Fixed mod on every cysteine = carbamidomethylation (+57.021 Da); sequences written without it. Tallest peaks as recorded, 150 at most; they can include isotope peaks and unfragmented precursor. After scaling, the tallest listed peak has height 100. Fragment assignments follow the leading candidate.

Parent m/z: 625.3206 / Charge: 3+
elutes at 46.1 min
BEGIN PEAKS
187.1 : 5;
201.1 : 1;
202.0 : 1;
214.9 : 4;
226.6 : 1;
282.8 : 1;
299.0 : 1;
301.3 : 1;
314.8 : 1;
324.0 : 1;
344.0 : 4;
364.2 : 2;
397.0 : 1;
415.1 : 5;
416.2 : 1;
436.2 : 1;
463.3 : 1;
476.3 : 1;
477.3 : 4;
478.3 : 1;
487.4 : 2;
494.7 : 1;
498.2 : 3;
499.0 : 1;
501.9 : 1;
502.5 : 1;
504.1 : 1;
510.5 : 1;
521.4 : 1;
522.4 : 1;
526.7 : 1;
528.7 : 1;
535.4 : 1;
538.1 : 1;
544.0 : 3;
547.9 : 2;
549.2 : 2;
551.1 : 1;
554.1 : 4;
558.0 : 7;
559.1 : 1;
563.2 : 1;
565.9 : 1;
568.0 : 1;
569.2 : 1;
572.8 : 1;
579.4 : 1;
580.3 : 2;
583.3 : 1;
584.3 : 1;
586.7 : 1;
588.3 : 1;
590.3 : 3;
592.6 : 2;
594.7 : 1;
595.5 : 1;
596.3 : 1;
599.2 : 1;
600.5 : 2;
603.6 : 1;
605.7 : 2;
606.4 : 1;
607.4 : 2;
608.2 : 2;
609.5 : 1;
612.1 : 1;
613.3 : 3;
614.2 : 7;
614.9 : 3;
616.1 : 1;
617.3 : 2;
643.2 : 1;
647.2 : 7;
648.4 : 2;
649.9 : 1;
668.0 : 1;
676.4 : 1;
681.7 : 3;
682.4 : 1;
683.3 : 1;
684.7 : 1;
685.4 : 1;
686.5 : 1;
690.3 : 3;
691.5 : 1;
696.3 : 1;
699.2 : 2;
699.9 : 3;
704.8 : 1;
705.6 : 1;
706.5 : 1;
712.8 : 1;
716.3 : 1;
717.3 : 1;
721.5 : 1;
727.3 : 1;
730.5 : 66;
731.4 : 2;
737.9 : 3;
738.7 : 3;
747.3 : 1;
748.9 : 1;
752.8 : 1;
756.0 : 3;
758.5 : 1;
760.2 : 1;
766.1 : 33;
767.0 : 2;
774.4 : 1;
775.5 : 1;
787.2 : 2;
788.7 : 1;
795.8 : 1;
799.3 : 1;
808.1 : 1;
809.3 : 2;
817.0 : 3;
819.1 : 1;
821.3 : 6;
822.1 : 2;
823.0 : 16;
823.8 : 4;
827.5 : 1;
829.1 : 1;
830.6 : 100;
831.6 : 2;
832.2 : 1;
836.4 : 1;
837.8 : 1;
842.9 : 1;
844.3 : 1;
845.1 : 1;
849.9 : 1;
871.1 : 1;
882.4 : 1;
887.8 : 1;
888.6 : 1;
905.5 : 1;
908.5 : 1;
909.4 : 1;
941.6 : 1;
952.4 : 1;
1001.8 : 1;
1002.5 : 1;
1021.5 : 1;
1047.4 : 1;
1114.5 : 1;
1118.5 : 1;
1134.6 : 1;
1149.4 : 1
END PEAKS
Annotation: 830.6 y16++ | 730.5 y14++ | 766.1 y15++ | 647.2 y6 | 614.2 b12++ | 415.1 b4 | 477.3 y4 | 214.9 b2 | 344.0 b3 | 756.0 b15++ | 681.7 y13++ | 590.3 y5 | 690.3 b14-H2O++ | 699.2 b14++ | 648.4 y6 M+1 | 478.3 y4 M+1 | 416.2 b4 M+1
Matches:
#1 DVEAPSSNDKALGLLCGK	99%
Chemical formula: C78H132N22O29S | Monoisotopic mass: 1872.9251 Da | Intensity explained: 60% | Cleavages seen: 8 of 17 | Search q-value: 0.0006 | Organism: Homo sapiens

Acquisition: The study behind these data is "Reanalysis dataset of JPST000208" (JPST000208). Source organism: Homo sapiens. Conditions of this sample: material: cultured cells; health: colorectal cancer; mixed cell lines: SW480 (non-metastatic) and SW620 (metastatic). The peptides result from digestion with trypsin. Instrument of acquisition: LTQ Orbitrap Velos. Fragment tolerance: 0.5 m/z.